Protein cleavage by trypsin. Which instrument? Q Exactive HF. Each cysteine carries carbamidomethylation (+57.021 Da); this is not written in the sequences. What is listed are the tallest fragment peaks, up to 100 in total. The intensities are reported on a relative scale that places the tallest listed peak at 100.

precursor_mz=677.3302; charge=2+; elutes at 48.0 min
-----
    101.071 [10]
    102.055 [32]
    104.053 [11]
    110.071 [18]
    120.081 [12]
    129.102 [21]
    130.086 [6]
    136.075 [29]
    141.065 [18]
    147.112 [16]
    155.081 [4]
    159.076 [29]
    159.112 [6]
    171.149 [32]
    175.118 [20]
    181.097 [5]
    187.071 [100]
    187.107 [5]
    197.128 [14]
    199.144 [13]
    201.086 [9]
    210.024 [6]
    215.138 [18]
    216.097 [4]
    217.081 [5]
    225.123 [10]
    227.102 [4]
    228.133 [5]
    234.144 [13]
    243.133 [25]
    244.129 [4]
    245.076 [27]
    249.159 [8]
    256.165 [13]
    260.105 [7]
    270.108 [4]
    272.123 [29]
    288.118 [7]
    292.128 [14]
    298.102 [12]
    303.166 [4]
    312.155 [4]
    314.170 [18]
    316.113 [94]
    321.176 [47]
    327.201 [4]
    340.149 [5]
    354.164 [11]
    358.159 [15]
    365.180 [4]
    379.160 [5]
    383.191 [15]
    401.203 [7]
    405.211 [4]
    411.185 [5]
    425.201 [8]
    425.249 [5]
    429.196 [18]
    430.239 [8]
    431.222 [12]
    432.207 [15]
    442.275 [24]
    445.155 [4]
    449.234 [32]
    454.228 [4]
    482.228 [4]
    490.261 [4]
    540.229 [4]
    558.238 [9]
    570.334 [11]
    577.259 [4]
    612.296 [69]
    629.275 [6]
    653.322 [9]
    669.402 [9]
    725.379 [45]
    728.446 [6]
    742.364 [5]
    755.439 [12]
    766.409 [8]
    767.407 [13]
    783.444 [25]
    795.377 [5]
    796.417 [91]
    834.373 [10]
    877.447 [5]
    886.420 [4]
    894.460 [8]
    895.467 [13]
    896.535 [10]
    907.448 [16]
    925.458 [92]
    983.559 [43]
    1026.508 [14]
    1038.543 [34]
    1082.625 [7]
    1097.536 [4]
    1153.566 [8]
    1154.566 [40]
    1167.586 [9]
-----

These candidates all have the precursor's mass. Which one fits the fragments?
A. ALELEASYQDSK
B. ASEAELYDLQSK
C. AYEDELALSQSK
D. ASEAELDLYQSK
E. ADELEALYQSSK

E (ADELEALYQSSK).

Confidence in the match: 0.99
Fragment ions:
b2 187.071
b3 316.113
y8 925.458
y7 796.417
y5 612.296
y3 321.176
y6 725.379
y9 1038.543
imm(E) 102.055
y4 449.234
a2 159.076
imm(Y) 136.075
int. DE 245.076
int. EL 243.133
y1-H2O 129.102
int. EL-CO 215.138
int. LEA 314.170
b4 429.196
y8-H2O 907.448
y1 147.112
int. DEL 358.159
y4-NH3 432.207
int. YQ 292.128
y2 234.144
y4-H2O 431.222
b3-H2O 298.102
imm(Q) 101.071
int. EL-H2O 225.123
b5 558.238
int. EA 201.086
y10 1167.586
a4 401.203
a3 288.118
b6 629.275
y1-NH3 130.086
b4-H2O 411.185
int. DE-CO 217.081
b7 742.364
int. DEL-H2O 340.149
int. YQS 379.160
y3-H2O 303.166
int. QS 216.097
int. LYQ 405.211
b5-H2O 540.229
y8-H2O²⁺ 454.228
Probably mixed in: VVGAMQLYSVER/2 at m/z 676.36, with y1 175.118, b2 199.144, b3 256.165, b4 327.201, y4 490.261, y5 653.322, y6 766.409, y7 894.460, y10 1153.566